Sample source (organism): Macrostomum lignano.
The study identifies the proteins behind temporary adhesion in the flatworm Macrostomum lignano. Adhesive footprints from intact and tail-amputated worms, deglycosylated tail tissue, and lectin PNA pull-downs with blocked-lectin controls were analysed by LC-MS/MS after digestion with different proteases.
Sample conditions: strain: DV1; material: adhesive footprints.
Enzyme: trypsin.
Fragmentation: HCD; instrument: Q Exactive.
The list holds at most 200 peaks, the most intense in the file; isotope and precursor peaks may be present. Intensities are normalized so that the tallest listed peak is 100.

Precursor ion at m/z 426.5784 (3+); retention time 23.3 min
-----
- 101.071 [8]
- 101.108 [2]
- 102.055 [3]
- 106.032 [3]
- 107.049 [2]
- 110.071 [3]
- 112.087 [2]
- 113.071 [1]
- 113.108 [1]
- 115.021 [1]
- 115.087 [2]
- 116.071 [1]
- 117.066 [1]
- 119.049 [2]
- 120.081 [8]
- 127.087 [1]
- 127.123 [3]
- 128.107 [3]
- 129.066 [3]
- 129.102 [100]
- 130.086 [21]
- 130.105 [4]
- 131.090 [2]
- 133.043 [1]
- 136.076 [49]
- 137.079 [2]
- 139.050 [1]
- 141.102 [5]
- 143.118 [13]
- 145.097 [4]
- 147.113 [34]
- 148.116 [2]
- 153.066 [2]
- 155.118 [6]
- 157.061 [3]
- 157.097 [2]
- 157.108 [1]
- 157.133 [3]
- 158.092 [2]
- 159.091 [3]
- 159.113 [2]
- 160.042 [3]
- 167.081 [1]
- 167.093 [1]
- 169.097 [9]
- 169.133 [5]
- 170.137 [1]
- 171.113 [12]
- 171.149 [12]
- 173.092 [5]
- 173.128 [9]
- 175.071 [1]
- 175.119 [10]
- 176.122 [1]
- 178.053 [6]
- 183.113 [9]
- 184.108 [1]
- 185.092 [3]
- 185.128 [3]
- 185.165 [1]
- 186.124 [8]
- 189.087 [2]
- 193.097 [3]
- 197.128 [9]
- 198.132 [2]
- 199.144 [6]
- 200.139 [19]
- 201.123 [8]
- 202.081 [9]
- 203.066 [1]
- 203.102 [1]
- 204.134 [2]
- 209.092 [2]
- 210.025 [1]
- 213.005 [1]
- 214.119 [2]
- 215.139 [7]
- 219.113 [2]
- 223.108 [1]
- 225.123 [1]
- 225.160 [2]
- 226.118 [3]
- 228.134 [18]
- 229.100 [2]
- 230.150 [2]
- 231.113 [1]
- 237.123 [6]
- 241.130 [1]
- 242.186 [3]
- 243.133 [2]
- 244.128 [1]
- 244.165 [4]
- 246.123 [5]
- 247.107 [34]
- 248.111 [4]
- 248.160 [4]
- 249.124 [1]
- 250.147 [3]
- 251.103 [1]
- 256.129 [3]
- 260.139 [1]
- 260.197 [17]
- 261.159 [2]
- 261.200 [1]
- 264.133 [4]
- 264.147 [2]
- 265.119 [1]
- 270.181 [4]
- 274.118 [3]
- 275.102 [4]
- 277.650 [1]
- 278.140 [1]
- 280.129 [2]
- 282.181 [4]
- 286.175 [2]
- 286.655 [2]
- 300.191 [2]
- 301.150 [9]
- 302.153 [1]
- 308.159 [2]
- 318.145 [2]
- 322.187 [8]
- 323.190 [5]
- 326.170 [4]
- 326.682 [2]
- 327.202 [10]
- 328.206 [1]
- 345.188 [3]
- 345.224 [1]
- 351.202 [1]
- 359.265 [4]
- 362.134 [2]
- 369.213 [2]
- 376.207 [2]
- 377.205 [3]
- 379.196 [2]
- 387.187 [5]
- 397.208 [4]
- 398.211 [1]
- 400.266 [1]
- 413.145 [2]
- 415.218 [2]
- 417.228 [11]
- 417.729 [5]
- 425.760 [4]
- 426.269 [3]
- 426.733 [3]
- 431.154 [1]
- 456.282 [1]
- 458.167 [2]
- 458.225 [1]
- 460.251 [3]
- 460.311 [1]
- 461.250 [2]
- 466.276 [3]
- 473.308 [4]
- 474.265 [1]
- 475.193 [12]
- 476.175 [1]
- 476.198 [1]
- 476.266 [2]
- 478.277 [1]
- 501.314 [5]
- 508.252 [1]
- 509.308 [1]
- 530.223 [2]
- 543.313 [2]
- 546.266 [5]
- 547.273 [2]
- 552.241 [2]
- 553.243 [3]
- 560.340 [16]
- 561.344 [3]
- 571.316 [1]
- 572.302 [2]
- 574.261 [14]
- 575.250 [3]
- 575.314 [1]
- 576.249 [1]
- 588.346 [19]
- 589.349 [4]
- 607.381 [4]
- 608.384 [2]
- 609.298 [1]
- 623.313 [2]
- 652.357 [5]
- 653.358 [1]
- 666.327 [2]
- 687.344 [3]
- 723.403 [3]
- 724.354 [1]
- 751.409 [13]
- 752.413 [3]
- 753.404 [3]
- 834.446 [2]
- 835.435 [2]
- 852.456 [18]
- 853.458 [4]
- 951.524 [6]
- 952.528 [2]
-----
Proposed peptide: [+57.0215]-VAVVTYSTRPK
How sure: tentative, 60%
Next best: none of these (tentative, 40%)
Precursor neutral mass: 1276.713 Da
Assignments: 147.113 is y1, 244.165 is y2, 400.266 is y3, 501.314 is y4, 588.346 is y5, 751.409 is y6, 376.207 is y6^2, 852.456 is y7, 951.524 is y8, 476.266 is y8^2, 157.097 is b1, 228.134 is b2, 327.202 is b3, 130.086 is y1-NH3, 571.316 is y5-NH3, 834.446 is y7-H2O, 835.435 is y7-NH3, 509.308 is b5-H2O, 129.102 is a1, 200.139 is a2, 143.118 is int. AV-CO, 171.113 is int. AV, 171.149 is int. VV-CO, 173.128 is int. VT-CO, 183.113 is int. VT-H2O, 189.087 is int. ST, 199.144 is int. VV, 201.123 is int. VT, 223.108 is int. YS-CO, 237.123 is int. TY-CO, 247.107 is int. TY-H2O, 251.103 is int. YS, 265.119 is int. TY, 270.181 is int. AVV, 282.181 is int. VVT-H2O, 300.191 is int. VVT, 345.188 is int. STR, 508.252 is int. YSTR, 101.108 is K immonium, 112.087 is R-NH3 immonium, 136.076 is Y immonium, 130.105 is a1 M+1, 131.090 is y1-NH3 M+1, 137.079 is Y immonium M+1, 148.116 is y1 M+1, 248.111 is int. TY-H2O M+1, 328.206 is b3 M+1, 589.349 is y5 M+1, 752.413 is y6 M+1, 853.458 is y7 M+1, 952.528 is y8 M+1